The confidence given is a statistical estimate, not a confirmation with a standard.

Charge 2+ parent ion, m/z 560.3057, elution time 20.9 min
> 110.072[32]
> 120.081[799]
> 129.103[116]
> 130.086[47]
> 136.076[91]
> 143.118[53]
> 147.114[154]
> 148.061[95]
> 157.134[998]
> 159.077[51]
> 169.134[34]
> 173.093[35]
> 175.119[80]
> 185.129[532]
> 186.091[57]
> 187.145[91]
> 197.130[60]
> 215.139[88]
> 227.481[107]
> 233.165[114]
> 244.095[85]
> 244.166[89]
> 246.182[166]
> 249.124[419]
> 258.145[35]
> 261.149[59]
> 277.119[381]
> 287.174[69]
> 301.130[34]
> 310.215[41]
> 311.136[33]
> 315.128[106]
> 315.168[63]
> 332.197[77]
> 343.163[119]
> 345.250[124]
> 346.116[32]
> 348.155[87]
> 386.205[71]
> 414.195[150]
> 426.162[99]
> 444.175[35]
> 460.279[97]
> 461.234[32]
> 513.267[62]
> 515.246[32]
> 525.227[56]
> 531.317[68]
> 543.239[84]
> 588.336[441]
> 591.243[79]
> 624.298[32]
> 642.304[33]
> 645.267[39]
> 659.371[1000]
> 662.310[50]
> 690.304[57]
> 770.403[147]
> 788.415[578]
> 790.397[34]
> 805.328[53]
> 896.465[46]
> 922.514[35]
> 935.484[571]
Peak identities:
147.114  y1 +K
246.182  y2 +V
345.250  y3 +V
460.279  y4 +D
531.317  y5 +A
588.336  y6 +G
659.371  y7 +A
788.415  y8 +E
935.484  y9 +F
185.129  b2 +AL
332.197  b3 +F
129.103  y1-H2O
130.086  y1-NH3
770.403  y8-H2O
157.134  a2
244.095  internal-GAD
249.124  internal-FE-CO
277.119  internal-FE
315.128  internal-AGAD
343.163  internal-GADV
348.155  internal-FEA
120.081  Imm-F
Candidates, best first: {"ALFEAGADVVK": "99%"}
Modified residues: none
Theoretical neutral mass: 1118.5972 Da
Matched intensity: 74%
Backbone bonds with an ion: 9 of 10
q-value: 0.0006
Precursor neutral mass: 1118.597 Da

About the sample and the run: The protein sample was treated with trypsin for digestion. Fragmentation: HCD; instrument: Q Exactive HF.